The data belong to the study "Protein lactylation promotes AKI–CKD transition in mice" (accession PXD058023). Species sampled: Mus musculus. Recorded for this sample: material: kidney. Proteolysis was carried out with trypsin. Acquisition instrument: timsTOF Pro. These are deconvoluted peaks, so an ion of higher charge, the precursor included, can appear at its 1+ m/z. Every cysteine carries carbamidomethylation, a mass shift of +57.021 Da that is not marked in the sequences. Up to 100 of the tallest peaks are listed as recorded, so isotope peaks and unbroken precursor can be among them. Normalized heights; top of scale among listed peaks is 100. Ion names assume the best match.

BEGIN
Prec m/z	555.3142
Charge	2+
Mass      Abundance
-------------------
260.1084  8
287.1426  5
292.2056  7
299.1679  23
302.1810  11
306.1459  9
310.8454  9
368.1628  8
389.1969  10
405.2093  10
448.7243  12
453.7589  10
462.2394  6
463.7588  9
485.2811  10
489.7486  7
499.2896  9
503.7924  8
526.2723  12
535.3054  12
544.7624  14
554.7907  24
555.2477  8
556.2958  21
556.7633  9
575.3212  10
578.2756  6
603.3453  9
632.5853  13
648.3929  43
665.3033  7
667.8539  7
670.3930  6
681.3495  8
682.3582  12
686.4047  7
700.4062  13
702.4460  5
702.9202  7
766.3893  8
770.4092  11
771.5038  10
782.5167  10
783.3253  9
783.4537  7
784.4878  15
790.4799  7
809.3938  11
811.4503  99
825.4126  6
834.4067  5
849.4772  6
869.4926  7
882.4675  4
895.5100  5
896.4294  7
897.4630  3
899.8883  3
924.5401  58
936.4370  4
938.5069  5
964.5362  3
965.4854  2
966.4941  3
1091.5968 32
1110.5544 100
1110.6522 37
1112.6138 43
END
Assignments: 535.3054 (y4) | 648.3929 (y5 +I) | 811.4503 (y6 +Y) | 924.5401 (y7 +L) | 299.1679 (b3 +NAL) | 462.2394 (b4 +Y) | 575.3212 (b5 +I) | 389.1969 (y3-H2O)
Top hit: NALYIKSSK[hydroxyisobutyryl]
P(correct): 0.50
Lower-ranked matches: NALYIK[hydroxyisobutyryl]SSK, 0.35
Protein match: Ubiquitin carboxyl-terminal hydrolase 14 (Usp14, Q9JMA1)
Protein positions: 308-316
Species: Mus musculus